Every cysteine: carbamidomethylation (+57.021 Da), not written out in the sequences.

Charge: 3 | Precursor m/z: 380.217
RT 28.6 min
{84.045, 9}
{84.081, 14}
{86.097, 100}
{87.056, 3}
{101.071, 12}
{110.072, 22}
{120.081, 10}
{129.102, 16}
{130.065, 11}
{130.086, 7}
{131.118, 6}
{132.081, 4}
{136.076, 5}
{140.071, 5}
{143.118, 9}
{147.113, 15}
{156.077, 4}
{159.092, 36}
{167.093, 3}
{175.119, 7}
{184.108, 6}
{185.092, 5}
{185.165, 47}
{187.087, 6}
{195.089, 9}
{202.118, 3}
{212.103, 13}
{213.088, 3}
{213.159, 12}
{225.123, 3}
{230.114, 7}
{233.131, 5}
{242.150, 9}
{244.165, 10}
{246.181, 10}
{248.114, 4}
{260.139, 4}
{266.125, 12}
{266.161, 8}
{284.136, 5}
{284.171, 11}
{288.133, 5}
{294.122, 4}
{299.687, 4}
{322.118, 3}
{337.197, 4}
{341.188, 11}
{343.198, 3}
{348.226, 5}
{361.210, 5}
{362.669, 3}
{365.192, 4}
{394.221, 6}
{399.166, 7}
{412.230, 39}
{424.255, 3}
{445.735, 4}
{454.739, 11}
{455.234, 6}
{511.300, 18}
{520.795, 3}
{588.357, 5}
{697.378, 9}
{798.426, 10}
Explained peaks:
ion	m/z
imm(Q-NH3)	84.045
imm(K-NH3)	84.081
imm(L/I)	86.097
imm(Q)	101.071
imm(H)	110.072
y1-H2O	129.102
y1-NH3	130.086
y1	147.113
imm(W)	159.092
int(GH-CO)	167.093
a2	185.165
int(GH)	195.089
int(QT-CO)	202.118
int(QT-H2O)	212.103
b2	213.159
int(QT)	230.114
int(IQ)	242.150
int(TW-CO)	260.139
int(AGH)	266.125
y2-H2O	266.161
y2	284.171
int(TW)	288.133
int(IQT)	343.198
int(VAGH)	365.192
y4-H2O	394.221
y4	412.230
b4-H2O	424.255
y8-H2O^2	454.739
y8-NH3^2	455.234
y5	511.300
y6	697.378
y7	798.426
Candidate: VIQTWVAGHK
Probability correct: 0.99
Elemental formula: C53H83N15O13
Calculated monoisotopic mass: 1137.6295 Da
Matched intensity: 73%
Bond coverage: 7 of 9
Species: Myxococcus xanthus
Precursor neutral mass: 1137.629 Da

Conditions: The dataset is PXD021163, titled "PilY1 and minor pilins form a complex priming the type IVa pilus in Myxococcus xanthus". Sampled organism(s): Myxococcus xanthus DK 1622. Sample conditions: strain: DK1622 derivative. Proteolytic enzyme: trypsin. Spectrometer: Q Exactive.